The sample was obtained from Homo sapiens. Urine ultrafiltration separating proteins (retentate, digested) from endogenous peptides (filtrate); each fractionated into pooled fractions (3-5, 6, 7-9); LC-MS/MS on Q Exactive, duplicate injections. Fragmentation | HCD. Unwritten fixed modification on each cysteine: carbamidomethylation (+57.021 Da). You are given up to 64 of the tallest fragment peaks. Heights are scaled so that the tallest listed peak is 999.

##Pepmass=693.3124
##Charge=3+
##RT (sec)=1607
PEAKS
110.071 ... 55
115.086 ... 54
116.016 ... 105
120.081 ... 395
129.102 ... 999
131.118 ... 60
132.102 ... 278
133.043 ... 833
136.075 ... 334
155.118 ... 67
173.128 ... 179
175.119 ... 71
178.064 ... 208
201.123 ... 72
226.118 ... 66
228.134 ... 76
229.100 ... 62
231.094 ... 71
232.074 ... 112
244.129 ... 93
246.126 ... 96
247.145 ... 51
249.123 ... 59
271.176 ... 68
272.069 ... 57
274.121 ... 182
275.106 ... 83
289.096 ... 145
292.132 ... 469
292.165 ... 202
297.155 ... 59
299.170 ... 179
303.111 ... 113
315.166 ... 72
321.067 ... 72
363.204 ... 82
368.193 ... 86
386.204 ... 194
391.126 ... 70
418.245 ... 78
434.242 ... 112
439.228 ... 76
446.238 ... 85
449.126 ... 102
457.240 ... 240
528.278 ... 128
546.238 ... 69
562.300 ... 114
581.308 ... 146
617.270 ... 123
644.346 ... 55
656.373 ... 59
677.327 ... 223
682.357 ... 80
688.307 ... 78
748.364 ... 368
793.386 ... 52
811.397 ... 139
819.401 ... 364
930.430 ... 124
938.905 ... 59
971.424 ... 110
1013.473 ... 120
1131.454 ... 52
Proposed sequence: YKAAFTECCQAADKAACL 99%
Mods: only the fixed ones | Calculated monoisotopic mass: 2076.9067 Da | Error: +4.2 ppm | Matched intensity: 55% | Bond coverage: 14 of 17 | Protein match: Albumin (ALB, P02768) | Location: 185-202 | Neutral mass: 2076.915 Da
Fragment annotation: immonium F (120.081); y1 (132.102); immonium C(cam) (133.043); immonium Y (136.075); internal KAA (271.176); y2-H2O (274.121); y2 (292.132); b2 (292.165); internal AAC (303.111); internal ADK (315.166); b3 (363.204); internal AADK (386.204); internal TEC (391.126); internal KAAF (418.245); b4 (434.242); internal CCQ (449.126); y5 (562.300); b5 (581.308); y6 (677.327); b6 (682.357); y7 (748.364); b7-H2O (793.386); b7 (811.397); y8 (819.401); y9-NH3 (930.430); b8 (971.424); b9 (1131.454)